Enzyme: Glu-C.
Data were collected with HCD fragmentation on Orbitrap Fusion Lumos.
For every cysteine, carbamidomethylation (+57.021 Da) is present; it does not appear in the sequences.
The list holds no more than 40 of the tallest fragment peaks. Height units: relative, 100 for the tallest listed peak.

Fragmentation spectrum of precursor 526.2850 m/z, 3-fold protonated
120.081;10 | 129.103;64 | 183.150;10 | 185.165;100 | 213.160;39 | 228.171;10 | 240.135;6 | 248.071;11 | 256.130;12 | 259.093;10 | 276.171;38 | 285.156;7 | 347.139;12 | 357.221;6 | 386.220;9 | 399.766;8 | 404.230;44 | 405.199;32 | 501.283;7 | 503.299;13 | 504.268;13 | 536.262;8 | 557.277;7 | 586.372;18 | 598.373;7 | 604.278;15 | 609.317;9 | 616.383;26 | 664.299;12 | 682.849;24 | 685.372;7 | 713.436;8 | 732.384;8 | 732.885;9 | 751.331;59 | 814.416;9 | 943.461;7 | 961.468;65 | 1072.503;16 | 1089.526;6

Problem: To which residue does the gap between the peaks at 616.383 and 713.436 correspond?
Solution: The residue mass of proline (P) is 97.053, which matches the gap of 97.053.

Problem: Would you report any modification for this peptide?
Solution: No.

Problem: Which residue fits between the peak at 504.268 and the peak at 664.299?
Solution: Peak-to-peak difference 160.031; matches cysteine (C) with carbamidomethylation, residue mass 160.031.

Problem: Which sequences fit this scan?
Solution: IVFKQPISCVKEE
Estimated probability: 0.99
Competing matches: none

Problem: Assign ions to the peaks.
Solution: 405.199 (y3), 504.268 (y4), 664.299 (y5), 751.331 (y6), 961.468 (y8), 1089.526 (y9), 609.317 (y10²⁺), 682.849 (y11²⁺), 732.384 (y12²⁺), 213.160 (b2), 616.383 (b5), 713.436 (b6), 357.221 (b6²⁺), 259.093 (y2-H2O), 943.461 (y8-H2O), 1072.503 (y9-NH3), 536.262 (y9-H2O²⁺), 598.373 (b5-H2O), 185.165 (a2), 228.171 (internal VK), 248.071 (internal SC), 276.171 (internal FK), 347.139 (internal SCV), 404.230 (internal FKQ), 501.283 (internal FKQP), 503.299 (internal VFKQ), 557.277 (internal PISCV), 685.372 (internal PISCVK), 120.081 (imm F), 732.885 (y12²⁺+i)

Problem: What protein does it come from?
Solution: MKI67 FHA domain-interacting nucleolar phosphoprotein (NIFK, Q9BYG3), residues 261 to 273.

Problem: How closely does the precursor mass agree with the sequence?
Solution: Computed m/z 526.2850, giving +0.1 ppm error.

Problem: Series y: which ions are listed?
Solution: y3, y4, y5, y6, y8, y9, y10, y11 and y12.

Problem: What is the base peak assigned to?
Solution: At m/z 185.165 the ion is a2, which denotes the first 2 residues (IV), charge 1+, minus CO.